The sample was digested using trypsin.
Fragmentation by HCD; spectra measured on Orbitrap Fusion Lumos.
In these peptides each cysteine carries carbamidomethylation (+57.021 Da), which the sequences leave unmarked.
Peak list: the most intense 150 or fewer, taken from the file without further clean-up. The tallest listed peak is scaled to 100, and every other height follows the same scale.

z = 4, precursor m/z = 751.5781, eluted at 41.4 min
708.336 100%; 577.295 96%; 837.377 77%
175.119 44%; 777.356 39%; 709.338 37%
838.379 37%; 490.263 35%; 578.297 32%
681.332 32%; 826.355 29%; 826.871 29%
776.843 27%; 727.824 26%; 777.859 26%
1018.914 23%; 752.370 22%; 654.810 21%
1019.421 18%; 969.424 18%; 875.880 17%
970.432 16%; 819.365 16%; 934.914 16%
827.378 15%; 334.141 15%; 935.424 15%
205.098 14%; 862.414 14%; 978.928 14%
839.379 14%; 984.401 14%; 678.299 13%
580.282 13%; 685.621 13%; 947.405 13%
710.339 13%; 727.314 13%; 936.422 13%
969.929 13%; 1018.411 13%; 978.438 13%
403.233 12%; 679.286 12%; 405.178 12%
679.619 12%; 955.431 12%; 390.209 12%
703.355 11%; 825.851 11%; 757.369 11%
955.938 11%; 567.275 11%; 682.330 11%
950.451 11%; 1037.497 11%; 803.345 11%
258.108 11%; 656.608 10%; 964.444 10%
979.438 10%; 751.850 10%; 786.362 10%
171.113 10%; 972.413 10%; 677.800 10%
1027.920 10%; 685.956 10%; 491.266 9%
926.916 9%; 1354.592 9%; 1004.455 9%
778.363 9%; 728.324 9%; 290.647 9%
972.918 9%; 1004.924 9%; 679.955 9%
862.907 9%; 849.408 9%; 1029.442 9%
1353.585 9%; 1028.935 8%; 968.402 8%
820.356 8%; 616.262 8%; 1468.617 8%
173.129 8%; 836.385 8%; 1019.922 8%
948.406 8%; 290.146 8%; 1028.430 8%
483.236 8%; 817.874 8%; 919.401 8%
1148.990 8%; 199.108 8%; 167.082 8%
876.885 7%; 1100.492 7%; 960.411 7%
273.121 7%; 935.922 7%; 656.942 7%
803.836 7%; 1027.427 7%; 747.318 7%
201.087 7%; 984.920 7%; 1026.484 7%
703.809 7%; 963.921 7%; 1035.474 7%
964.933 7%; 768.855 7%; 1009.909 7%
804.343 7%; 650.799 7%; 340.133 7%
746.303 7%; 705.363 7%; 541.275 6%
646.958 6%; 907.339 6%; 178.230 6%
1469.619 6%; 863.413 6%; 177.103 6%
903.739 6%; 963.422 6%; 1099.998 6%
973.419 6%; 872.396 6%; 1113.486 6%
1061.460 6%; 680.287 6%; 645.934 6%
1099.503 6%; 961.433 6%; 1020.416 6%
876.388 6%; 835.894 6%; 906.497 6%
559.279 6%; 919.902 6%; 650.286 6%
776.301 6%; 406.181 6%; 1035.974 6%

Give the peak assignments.
175.119 → y1
290.146 → y2
403.233 → y3
490.263 → y4
577.295 → y5
708.336 → y6
837.377 → y7
950.451 → y8
1037.497 → y9
1353.585 → y13
1468.617 → y14
803.345 → y15++
972.413 → y19++
199.108 → b2
541.275 → b5
947.405 → b9
825.851 → b16++
1027.427 → b21++
273.121 → y2-NH3
559.279 → y5-H2O
819.365 → y7-H2O
820.356 → y7-NH3
681.332 → b7-H3PO4
1099.503 → b11-H2O
934.914 → b20-H3PO4++
978.438 → b21-H3PO4++
1018.411 → b21-H2O++
1018.914 → b21-NH3++
171.113 → a2
919.401 → a9
747.318 → prec-NH3++++
491.266 → y4 13C
578.297 → y5 13C
682.330 → b7-H3PO4 13C
709.338 → y6 13C
710.339 → y6 13C2
838.379 → y7 13C
839.379 → y7 13C2
935.424 → b20-H3PO4++ 13C
935.922 → b20-H3PO4++ 13C2
936.422 → b20-H3PO4++ 13C3
948.406 → b9 13C
972.918 → y19++ 13C
973.419 → y19++ 13C2
1019.421 → b21-NH3++ 13C
1019.922 → b21-NH3++ 13C2
1020.416 → b21-NH3++ 13C3
1027.920 → b21++ 13C
1028.430 → b21++ 13C2
1028.935 → b21++ 13C3
1354.592 → y13 13C
1469.619 → y14 13C

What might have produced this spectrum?
  TPEGRAS[Phospho]PALGSGHHDGSGDSLEMSSLDR [confident]

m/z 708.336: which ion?
At m/z 708.336: y6, corresponding to the last 6 residues (MSSLDR), charge 1+.